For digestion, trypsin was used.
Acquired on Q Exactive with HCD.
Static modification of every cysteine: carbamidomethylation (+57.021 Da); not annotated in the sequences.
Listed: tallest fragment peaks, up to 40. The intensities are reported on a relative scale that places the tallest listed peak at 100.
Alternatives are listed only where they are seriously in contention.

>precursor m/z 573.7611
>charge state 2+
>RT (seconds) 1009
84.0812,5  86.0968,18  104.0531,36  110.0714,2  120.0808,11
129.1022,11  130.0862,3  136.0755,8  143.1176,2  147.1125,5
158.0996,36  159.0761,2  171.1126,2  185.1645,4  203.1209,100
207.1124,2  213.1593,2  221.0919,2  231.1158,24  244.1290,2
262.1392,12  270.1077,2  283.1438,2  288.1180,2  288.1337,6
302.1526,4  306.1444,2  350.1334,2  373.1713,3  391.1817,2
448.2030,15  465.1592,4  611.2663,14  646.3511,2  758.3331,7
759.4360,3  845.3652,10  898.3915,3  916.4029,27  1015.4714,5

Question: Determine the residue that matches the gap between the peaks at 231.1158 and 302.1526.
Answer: Here the gap is 71.0368, a match for alanine (A) with its residue mass of 71.0371.

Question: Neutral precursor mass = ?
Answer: Computed: 1145.508 Da. Method: (m/z − 1.00728) × 2.

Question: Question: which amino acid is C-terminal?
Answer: Lysine, K.

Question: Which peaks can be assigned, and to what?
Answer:
147.1125	y1 +K
262.1392	y2 +D
391.1817	y3 +E
448.2030	y4 +G
611.2663	y5 +Y
758.3331	y6 +F
845.3652	y7 +S
916.4029	y8 +A
1015.4714	y9 +V
231.1158	b2 +MV
302.1526	b3 +A
129.1022	y1-H2O
130.0862	y1-NH3
244.1290	y2-H2O
373.1713	y3-H2O
898.3915	y8-H2O
203.1209	a2
143.1176	int. VA-CO
159.0761	int. AS
171.1126	int. VA
221.0919	int. YG
288.1337	int. ASF-H2O
306.1444	int. ASF
350.1334	int. YGE
465.1592	int. YGED
84.0812	imm. K-NH3
104.0531	imm. M
120.0808	imm. F
136.0755	imm. Y

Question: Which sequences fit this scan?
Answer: {"MVASFYGEDK": "99%"}

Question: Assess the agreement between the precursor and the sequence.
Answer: The theoretical m/z is 573.7604, which gives an error of +1.2 ppm.

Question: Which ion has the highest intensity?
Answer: m/z 203.1209: a2, the first 2 residues (MV), charge 1+, minus CO.